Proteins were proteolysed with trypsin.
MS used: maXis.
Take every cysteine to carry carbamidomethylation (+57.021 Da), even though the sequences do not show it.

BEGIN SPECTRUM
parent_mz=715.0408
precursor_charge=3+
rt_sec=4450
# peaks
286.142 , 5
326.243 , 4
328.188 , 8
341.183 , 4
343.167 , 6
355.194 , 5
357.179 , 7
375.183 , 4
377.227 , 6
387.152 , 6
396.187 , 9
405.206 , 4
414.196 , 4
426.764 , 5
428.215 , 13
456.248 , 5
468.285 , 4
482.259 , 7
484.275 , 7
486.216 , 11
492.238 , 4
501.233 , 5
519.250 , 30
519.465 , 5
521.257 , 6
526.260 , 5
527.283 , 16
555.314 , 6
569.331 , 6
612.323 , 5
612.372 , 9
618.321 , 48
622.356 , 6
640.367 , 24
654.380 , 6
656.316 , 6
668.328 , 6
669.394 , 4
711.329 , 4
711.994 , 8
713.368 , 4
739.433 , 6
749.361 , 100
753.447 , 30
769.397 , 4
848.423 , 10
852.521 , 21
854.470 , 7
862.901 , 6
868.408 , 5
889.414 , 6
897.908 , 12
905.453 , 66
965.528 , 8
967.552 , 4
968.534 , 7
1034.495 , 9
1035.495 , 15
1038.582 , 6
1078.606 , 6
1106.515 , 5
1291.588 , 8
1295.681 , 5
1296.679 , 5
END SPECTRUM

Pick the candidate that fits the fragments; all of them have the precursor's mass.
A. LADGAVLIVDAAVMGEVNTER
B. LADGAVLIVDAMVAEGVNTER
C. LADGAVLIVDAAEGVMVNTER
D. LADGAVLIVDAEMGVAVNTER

It is C, LADGAVLIVDAAEGVMVNTER.

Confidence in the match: 0.99
Fragment ions:
int VDA	286.14
int VLI	326.24
int IVD	328.19
b_4	357.18
y_6++	375.18
int DAAE	387.15
y_3	405.21
b_5	428.22
y_4-H2O	501.23
y_4	519.25
b_6	527.28
a_7	612.37
y_5	618.32
b_7-H2O	622.36
b_7	640.37
y_6	749.36
b_8	753.45
y_7	848.42
b_9	852.52
y_8	905.45
b_10	967.55
y_9	1034.50
b_11	1038.58
y_12	1291.59
b_14	1295.68
b_14 isotope	1296.68